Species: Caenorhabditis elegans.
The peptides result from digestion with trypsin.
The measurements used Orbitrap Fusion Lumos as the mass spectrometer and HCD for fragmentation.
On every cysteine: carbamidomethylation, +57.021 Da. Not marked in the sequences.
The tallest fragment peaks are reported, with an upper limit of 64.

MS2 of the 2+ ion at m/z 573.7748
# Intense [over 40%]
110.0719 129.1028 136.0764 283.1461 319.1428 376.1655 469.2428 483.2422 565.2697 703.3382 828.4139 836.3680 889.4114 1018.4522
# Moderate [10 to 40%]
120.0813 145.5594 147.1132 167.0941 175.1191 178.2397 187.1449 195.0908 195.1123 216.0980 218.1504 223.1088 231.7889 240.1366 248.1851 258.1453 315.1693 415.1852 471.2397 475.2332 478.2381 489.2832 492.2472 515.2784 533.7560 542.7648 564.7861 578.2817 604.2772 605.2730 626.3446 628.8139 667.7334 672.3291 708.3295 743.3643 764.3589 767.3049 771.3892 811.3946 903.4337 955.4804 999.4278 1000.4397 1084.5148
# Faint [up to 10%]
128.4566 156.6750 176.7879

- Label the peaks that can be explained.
  319.1428: y2 | 376.1655: y3 | 475.2332: y4 | 604.2772: y5 | 703.3382: y6 | 889.4114: y8 | 1018.4522: y9 | 258.1453: b2 | 315.1693: b3 | 672.3291: b6 | 771.3892: b7 | 828.4139: b8 | 483.2422: b9^2 | 1000.4397: y9-18 | 240.1366: b2-18 | 811.3946: b8-17 | 565.2697: precursor-17^2 | 167.0941: int GH-28 | 195.0908: int GH | 415.1852: int EGEV | 110.0719: immonium H | 136.0764: immonium Y

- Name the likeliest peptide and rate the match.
  KEGEVEVGHY (high)